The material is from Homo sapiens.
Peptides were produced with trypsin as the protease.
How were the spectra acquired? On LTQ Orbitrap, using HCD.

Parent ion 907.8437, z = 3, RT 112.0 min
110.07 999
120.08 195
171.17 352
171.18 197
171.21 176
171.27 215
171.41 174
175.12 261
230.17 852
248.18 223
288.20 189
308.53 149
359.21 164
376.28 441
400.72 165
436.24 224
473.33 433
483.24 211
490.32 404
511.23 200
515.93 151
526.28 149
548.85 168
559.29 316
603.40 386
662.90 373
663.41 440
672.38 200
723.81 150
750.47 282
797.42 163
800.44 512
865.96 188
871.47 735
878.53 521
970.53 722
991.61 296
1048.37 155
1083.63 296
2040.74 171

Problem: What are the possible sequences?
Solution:
1) [TMT6plex]-EAELQAVLHPEFHIQFLGGK[TMT6plex] (confidence 99%)

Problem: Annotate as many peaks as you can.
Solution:
- 110.07: imm(H)
- 230.17: whole tag
- 871.47: b(6)+
- 970.53: b(7)+
- 878.53: y(6)+
- 800.44: b(5)+
- 376.28: y(1)+
- 490.32: y(3)+
- 603.40: y(4)+
- 559.29: b(3)+
- 1083.63: b(8)+
- 991.61: y(7)+
- 750.47: y(5)+
- 511.23: internal-HPEF
- 672.38: b(4)+
- 120.08: imm(F)
- 865.96: b(13)++
- 359.21: b(1)+
- 797.42: b(12)++
- 526.28: internal-FHIQ

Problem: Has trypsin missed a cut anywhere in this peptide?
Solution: No, none.

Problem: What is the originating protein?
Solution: FAST kinase domain-containing protein 4 (TBRG4, Q969Z0), residues 424 to 443.

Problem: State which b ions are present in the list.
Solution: b1, b3, b4, b5, b6, b7, b8, b12 and b13.

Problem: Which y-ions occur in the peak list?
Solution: y1, y3, y4, y5, y6 and y7.